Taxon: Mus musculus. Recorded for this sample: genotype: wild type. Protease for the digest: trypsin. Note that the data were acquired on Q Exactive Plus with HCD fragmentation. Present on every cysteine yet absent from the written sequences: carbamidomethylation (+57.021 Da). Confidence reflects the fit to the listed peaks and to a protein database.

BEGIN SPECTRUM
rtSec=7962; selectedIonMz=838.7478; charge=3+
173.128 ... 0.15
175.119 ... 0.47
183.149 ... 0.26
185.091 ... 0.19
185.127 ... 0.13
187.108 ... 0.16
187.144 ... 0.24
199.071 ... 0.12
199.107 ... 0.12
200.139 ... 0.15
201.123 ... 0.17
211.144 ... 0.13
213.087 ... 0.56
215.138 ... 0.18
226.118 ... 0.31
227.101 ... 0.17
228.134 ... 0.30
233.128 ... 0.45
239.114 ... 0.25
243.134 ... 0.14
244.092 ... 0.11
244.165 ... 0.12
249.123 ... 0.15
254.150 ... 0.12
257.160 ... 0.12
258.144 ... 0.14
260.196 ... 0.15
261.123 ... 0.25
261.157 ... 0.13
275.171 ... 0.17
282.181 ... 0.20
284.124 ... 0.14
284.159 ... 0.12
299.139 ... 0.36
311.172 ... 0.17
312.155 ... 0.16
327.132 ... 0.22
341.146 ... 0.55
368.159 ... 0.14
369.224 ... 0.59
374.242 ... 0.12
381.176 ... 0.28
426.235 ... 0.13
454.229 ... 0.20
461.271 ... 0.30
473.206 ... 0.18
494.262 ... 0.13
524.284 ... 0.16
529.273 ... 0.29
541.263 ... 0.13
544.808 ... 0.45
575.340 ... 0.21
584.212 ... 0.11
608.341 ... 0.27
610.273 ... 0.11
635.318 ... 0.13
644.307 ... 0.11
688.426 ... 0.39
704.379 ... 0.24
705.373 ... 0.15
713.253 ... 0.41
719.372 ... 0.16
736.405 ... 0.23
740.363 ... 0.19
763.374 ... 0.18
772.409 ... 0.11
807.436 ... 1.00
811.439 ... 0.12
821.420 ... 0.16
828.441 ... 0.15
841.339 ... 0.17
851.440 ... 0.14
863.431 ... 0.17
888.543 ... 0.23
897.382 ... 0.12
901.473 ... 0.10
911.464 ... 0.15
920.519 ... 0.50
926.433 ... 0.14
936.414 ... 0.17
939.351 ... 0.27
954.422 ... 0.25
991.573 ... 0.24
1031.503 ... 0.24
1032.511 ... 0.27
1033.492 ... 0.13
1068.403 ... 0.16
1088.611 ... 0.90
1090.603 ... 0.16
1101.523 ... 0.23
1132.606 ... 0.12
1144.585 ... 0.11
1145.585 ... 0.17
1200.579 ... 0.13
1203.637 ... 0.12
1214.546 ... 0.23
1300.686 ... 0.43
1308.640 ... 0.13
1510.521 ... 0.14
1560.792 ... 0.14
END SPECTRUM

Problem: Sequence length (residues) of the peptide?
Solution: The peptide has 22 residues.

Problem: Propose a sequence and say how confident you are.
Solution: YYSSPQDLPYPDPAIAQFSVQK
How sure: 0.99

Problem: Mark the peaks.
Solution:
* 275.171 = y2+
* 374.242 = y3+
* 461.271 = y4+
* 608.341 = y5+
* 736.405 = y6+
* 807.436 = y7+
* 920.519 = y8+
* 1088.611 = y10+
* 544.808 = y10++
* 1203.637 = y11+
* 1300.686 = y12+
* 1560.792 = y14+
* 327.132 = b2+
* 841.339 = b7+
* 954.422 = b8+
* 1214.546 = b10+
* 257.160 = y2-H2O+
* 258.144 = y2-NH3+
* 719.372 = y6-NH3+
* 828.441 = y15-H2O++
* 936.414 = b8-H2O+
* 299.139 = a2+
* 282.181 = PAI internal
* 284.124 = DPA internal
* 341.146 = PQD internal
* 381.176 = PDPA internal
* 454.229 = PQDL internal
* 473.206 = PYPD internal
* 494.262 = PDPAI internal

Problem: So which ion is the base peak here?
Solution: m/z 807.436 = y7+; the last 7 residues (AQFSVQK), charge 1+.

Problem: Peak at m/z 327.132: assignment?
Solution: The peak at m/z 327.132 is assigned to b2+, which represents the first 2 residues (YY), charge 1+.

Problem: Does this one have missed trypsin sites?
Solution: It has none.